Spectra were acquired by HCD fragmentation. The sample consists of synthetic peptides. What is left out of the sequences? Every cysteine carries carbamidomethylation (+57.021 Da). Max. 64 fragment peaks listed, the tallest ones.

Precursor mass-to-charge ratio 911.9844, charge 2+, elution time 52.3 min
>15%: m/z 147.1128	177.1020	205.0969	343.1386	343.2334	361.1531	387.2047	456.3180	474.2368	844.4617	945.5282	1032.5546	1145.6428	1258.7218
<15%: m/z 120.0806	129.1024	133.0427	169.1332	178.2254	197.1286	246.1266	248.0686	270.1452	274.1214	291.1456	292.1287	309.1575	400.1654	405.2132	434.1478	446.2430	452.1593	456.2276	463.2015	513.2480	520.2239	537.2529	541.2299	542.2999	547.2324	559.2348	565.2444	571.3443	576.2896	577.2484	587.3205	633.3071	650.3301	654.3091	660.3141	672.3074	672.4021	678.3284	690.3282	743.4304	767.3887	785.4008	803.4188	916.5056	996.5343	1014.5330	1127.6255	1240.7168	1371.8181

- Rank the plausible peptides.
  GFSCLLLSTTATDLPVK
Assignment confidence: 99%

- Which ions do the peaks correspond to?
  F immonium at 120.0806; y1-H2O at 129.1024; C(cam) immonium at 133.0427; y1 at 147.1128; PV-CO internal at 169.1332; a2 at 177.1020; PV internal at 197.1286; b2 at 205.0969; SC internal at 248.0686; b3-H2O at 274.1214; b3 at 292.1287; y3 at 343.2334; SCL internal at 361.1531; CLL internal at 387.2047; b4-H2O at 434.1478; b4 at 452.1593; y4 at 456.3180; SCLL internal at 474.2368; a5 at 537.2529; b5-H2O at 547.2324; b5 at 565.2444; y5 at 571.3443; a6 at 650.3301; b6-H2O at 660.3141; b6 at 678.3284; y7 at 743.4304; y9 at 945.5282; y10 at 1032.5546; y11-H2O at 1127.6255; y11 at 1145.6428; y12-H2O at 1240.7168; y12 at 1258.7218; y13 at 1371.8181

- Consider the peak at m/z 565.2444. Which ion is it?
  m/z 565.2444 is assigned as b5, that is, the first 5 residues (GFSCL), charge 1+.

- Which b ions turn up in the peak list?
  b2, b3, b4, b5 and b6.

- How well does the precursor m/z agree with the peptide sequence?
  Referenced to the computed m/z of 911.9846, the error is -0.2 ppm.